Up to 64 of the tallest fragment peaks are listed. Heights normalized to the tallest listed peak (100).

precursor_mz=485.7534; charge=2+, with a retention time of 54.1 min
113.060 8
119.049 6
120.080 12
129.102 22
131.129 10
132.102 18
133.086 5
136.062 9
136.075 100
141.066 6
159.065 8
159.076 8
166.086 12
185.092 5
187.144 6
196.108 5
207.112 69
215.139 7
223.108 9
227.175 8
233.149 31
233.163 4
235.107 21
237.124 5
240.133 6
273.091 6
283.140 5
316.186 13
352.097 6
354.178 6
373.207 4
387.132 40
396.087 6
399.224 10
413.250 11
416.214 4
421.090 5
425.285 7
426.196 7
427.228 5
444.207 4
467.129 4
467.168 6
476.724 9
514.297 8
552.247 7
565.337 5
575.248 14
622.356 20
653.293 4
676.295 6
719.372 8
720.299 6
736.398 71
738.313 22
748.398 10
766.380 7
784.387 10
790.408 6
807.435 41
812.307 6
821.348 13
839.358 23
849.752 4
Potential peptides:
* YANGKLTGF (99%)
Mods: none
Calculated mass: 969.4920 Da
Bonds covered: 6 of 8
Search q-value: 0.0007
Taxon: Homo sapiens
Measured neutral mass: 969.492 Da
Ions assigned: 120.08 -> imm F; 136.08 -> imm Y; 141.07 -> internal-TG-H2O; 159.08 -> internal-TG; 166.09 -> y1; 187.14 -> internal-LT-CO; 207.11 -> a2; 215.14 -> internal-LT; 223.11 -> y2; 235.11 -> b2; 413.25 -> internal-NGKL; 565.34 -> y5; 622.36 -> y6; 719.37 -> y7-NH3; 736.40 -> y7; 748.40 -> b7; 790.41 -> y8-NH3; 807.44 -> y8

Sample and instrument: Derived from Homo sapiens. The sample: strain: CAMA-1; material: cell line; health: breast adenocarcinoma (HR+); treatment: abemaciclib. No protease step here; the peptides were measured undigested. The spectra were recorded on LTQ FT.